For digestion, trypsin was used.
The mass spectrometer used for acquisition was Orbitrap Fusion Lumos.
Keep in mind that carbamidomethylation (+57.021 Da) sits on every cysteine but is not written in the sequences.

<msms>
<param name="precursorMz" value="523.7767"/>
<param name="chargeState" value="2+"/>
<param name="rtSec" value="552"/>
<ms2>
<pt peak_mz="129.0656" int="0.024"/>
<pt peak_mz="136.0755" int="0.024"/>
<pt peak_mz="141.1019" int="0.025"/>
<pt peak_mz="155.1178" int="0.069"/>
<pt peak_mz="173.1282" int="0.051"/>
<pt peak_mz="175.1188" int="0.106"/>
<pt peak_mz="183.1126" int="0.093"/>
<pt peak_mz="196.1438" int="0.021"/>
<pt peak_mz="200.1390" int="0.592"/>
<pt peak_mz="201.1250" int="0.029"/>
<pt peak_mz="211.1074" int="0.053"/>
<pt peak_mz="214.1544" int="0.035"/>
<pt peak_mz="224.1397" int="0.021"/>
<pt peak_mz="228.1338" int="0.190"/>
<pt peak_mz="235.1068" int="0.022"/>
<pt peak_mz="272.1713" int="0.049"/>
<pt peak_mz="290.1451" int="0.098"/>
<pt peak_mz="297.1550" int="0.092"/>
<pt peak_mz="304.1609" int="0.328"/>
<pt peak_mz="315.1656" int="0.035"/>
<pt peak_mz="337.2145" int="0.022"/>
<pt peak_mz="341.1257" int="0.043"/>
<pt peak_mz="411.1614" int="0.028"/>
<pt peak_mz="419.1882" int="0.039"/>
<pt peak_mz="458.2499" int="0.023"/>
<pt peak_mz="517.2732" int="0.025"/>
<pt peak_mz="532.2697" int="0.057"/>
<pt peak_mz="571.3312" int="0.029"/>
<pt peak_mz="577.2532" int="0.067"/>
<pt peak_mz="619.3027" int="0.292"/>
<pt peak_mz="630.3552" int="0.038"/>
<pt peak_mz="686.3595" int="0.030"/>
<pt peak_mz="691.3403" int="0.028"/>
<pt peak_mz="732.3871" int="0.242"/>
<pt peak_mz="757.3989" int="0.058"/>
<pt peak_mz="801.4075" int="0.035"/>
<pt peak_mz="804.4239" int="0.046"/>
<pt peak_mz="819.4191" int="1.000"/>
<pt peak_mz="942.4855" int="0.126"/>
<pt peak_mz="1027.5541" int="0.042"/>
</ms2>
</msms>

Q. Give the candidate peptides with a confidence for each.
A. NLSLSIDER (prob. 0.99)

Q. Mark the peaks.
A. internal-LS-CO at 173.1282, y1 at 175.1188, internal-LS-H2O at 183.1126, a2 at 200.1390, internal-LS at 201.1250, b2-NH3 at 211.1074, b2 at 228.1338, b3-H2O at 297.1550, y2 at 304.1609, b3 at 315.1656, y3 at 419.1882, y4 at 532.2697, y5 at 619.3027, y6 at 732.3871, y7-H2O at 801.4075, y7 at 819.4191

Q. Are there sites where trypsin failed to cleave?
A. No.

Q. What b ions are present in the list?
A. b2 and b3.

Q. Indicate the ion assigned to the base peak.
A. m/z 819.4191 represents y7, namely the last 7 residues (SLSIDER), charge 1+.

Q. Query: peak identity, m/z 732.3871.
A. That's y6 at m/z 732.3871, in other words the last 6 residues (LSIDER), charge 1+.